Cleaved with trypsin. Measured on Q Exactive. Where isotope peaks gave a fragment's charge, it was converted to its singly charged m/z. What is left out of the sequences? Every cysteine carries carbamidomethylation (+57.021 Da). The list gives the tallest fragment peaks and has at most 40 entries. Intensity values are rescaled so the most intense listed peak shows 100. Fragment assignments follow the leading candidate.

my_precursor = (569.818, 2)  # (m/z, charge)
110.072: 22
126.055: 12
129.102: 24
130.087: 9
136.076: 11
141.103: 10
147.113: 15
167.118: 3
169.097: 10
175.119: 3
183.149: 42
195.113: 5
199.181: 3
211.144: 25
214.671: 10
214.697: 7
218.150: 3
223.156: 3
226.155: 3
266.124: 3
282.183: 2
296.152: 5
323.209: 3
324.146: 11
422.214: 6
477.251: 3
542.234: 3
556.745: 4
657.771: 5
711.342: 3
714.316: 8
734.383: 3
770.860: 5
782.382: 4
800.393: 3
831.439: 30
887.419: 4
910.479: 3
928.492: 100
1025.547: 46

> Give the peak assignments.
y(1)+ 147.113, y(2)+ 218.150, y(4)+ 477.251, y(6)+ 734.383, y(7)+ 831.439, y(8)+ 928.492, y(9)+ 1025.547, b(2)+ 211.144, y(1)-H2O+ 129.102, y(1)-NH3+ 130.087, y(8)-H2O+ 910.479, a(2)+ 183.149, internal PP-CO 167.118, internal PP 195.113, internal PK 226.155, internal PPK 323.209

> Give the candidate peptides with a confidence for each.
IPPPKEQMAK - near certain

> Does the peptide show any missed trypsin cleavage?
The enzyme failed to cut after K5, giving a count of 1.